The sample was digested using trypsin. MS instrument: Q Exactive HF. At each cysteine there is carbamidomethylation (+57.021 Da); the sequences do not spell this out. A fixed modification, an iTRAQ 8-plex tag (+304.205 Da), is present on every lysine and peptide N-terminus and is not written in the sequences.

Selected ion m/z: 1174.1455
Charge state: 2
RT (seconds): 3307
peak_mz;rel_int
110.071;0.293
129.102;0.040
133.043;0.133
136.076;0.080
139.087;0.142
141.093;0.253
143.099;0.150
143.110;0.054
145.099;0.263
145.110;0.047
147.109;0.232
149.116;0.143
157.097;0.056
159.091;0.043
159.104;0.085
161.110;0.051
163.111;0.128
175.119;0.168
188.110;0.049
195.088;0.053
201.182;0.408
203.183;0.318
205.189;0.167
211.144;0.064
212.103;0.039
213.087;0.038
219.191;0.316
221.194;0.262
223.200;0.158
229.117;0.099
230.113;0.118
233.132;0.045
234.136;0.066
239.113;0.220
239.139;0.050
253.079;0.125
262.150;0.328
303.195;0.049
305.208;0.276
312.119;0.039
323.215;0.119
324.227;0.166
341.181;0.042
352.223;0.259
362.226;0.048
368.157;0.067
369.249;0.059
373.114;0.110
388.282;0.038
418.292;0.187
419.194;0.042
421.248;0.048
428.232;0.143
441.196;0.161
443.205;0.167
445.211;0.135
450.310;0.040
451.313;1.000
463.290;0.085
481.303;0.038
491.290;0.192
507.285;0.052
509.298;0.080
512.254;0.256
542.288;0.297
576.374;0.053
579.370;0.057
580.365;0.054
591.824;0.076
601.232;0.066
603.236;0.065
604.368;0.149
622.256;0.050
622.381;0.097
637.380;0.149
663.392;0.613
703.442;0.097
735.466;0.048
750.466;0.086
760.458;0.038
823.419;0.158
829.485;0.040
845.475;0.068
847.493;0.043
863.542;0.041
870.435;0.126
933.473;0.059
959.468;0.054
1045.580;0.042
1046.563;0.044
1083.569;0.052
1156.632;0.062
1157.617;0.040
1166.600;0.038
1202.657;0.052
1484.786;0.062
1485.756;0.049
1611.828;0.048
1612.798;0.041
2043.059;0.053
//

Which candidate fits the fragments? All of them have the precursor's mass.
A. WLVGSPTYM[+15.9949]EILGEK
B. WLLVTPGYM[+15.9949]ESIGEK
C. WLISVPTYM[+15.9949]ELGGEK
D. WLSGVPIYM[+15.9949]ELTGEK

It is A, WLVGSPTYM[+15.9949]EILGEK. Series b and y, matched ions: 11 for A, 6 for B, 7 for C and 6 for D.

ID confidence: 99%
Ions assigned:
imm(Y): 136.076
imm(W): 159.091
y1: 451.313
a1: 463.290
b1: 491.290
a2: 576.374
y2: 580.365
b2: 604.368
y3: 637.380
b3: 703.442
y4: 750.466
b4: 760.458
b5-H2O: 829.485
b5: 847.493
y5: 863.542
b7: 1045.580